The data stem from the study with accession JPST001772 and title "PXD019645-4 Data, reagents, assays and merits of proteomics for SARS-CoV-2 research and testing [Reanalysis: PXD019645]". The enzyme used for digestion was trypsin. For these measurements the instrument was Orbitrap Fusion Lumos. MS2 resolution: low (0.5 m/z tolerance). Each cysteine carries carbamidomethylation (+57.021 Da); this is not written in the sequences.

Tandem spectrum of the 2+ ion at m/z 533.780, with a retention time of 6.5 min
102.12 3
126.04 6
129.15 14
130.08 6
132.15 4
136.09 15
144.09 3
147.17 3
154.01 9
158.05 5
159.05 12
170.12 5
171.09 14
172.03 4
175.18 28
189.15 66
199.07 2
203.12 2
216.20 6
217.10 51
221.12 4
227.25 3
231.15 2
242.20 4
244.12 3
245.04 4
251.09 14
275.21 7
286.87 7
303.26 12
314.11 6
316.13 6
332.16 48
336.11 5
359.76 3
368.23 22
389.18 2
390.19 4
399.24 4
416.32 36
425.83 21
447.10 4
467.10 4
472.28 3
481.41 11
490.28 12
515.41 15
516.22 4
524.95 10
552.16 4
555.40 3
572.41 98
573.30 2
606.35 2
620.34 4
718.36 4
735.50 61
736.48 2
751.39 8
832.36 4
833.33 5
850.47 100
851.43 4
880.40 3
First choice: ESVVDFSKR (outside chance); else ESVVYGGISR (outside chance)
The evidence is split between these peptides.
Measured neutral mass: 1065.545 Da
Annotated peaks for the first candidate:
* 175.18 = y1 +R
* 303.26 = y2 +K
* 390.19 = y3 +S
* 751.39 = y6 +VDF
* 850.47 = y7 +V
* 425.83 = y7^2+
* 217.10 = b2 +ES
* 316.13 = b3 +V
* 158.05 = y1-NH3
* 199.07 = b2-H2O
* 102.12 = a1
* 189.15 = a2
* 524.95 = parent-H2O^2+
* 851.43 = y7 M+1